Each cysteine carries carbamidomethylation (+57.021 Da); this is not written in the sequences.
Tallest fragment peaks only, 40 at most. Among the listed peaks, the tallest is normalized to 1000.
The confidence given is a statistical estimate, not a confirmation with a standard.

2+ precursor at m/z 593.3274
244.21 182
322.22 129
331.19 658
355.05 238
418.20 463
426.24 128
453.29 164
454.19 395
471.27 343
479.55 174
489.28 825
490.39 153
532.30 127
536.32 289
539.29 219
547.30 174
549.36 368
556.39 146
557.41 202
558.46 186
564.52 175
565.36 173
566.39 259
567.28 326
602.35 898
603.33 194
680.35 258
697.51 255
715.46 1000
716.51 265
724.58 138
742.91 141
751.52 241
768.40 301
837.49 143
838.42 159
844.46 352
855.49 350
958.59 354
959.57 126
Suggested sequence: GGLNEILASSPK [99%]
Chemical formula: C51H88N14O18
Calculated mass: 1184.6401 Da
From protein: Phospholipase B-like (TCDM_06484, V5BL53)
Residues: 134-145
Measured neutral mass: 1184.640 Da
Order not shown by the fragments: P11-K12
Peak identities: 244.21 is y2, 331.19 is y3, 418.20 is y4, 453.29 is b5-H2O, 454.19 is b5-NH3, 471.27 is b5, 489.28 is y5, 490.39 is y5+i, 536.32 is y10^2, 566.39 is b6-H2O, 567.28 is b6-NH3, 602.35 is y6, 603.33 is y6+i, 680.35 is b7-NH3, 697.51 is b7 or y7-H2O, 715.46 is y7, 716.51 is y7+i, 768.40 is b8, 837.49 is b9-H2O, 838.42 is b9-NH3, 844.46 is y8, 855.49 is b9, 958.59 is y9, 959.57 is y9+i

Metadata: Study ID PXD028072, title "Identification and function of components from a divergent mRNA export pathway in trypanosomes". Source organism: Trypanosoma cruzi Dm28c. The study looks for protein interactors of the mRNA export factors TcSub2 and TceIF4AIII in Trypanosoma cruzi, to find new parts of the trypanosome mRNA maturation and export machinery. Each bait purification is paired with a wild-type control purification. Sample conditions: strain: Dm28c; genotype: wild type. Proteins were digested with trypsin. Which instrument? LTQ Orbitrap XL ETD. The fragment scans are low resolution (about ±0.5 m/z).